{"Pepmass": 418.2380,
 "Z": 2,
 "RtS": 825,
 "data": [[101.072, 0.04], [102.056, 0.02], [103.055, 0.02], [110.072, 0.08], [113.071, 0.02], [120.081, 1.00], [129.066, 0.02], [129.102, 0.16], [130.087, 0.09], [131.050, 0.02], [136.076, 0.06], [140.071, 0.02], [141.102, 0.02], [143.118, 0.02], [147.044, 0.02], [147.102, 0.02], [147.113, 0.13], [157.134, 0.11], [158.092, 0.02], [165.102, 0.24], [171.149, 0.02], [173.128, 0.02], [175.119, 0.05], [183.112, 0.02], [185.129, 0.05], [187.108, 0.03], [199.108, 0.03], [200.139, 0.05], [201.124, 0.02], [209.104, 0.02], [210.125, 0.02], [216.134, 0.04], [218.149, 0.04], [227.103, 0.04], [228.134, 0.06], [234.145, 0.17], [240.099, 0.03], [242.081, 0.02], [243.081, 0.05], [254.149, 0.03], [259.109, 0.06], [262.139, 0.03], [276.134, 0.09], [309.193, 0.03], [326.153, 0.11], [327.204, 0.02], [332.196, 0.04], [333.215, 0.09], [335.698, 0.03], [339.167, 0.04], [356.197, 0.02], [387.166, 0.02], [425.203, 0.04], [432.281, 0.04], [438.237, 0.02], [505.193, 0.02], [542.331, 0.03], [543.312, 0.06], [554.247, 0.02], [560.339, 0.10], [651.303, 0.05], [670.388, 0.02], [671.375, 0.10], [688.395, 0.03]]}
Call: FQQVVSK
Est. probability: 0.99
Calculated mass: 834.4600 Da
Explained intensity: 61%
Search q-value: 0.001
From protein: Osteopetrosis-associated transmembrane protein 1 (OSTM1, Q86WC4)
Position in protein: 119-125
Protein's organism: Homo sapiens
Specificity: one end was not made by the enzyme
Fragment assignments: y1 at 147.11, y2 at 234.15, y3 at 333.22, y4 at 432.28, y5 at 560.34, y6 at 688.40, b2 at 276.13, y1-18 at 129.10, y1-17 at 130.09, y2-18 at 216.13, y5-18 at 542.33, y5-17 at 543.31, y6-18 at 670.39, y6-17 at 671.38, y6-18^2+ at 335.70, b2-17 at 259.11, b3-17 at 387.17, int. VS at 187.11, int. QV-28 at 200.14, int. QV at 228.13, int. QVV at 327.20, imm Q at 101.07, imm F at 120.08

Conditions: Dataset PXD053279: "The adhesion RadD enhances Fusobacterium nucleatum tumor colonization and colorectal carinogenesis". The sample was taken from Homo sapiens. Conditions of this sample: strain: HCT116 (prey membrane proteins); material: streptavidin pull-down eluate; genotype: radD deletion F. nucleatum bait; treatment: bait: biotinylated F. nucleatum membrane proteins. The proteins underwent trypsin digestion. Acquired on Q Exactive HF with HCD.